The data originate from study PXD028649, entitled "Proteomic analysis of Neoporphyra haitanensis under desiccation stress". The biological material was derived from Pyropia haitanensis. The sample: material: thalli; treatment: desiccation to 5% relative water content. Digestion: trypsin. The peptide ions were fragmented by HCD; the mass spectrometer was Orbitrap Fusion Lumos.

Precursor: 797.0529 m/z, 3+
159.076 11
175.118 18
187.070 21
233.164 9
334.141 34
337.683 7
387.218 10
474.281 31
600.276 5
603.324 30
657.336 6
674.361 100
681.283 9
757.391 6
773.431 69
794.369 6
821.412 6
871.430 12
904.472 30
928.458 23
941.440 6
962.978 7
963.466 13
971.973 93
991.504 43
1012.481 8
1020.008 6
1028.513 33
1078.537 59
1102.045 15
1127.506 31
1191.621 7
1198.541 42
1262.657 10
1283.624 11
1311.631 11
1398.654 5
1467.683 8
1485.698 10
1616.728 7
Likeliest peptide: GEFLSNTQLDALSSMVAEGNKR, carrying a sodium ion in place of a proton (+21.982 Da) at an undetermined site (prob. 0.90)
Measured neutral mass: 2388.137 Da
Peaks accounted for: 175.12 is y1, 474.28 is y4, 603.32 is y5, 674.36 is y6, 337.68 is y6++, 773.43 is y7, 387.22 is y7++, 904.47 is y8, 991.50 is y9, 1078.54 is y10, 1191.62 is y11, 1262.66 is y12, 871.43 is y16++, 928.46 is y17++, 971.97 is y18++, 1028.51 is y19++, 1102.05 is y20++, 187.07 is b2, 334.14 is b3, 1127.51 is b10, 1198.54 is b11, 1311.63 is b12, 1398.65 is b13, 1485.70 is b14, 1616.73 is b15, 657.34 is y6-NH3, 962.98 is y18-H2O++, 963.47 is y18-NH3++, 1020.01 is y19-NH3++, 1467.68 is b14-H2O, 159.08 is a2, 1283.62 is a12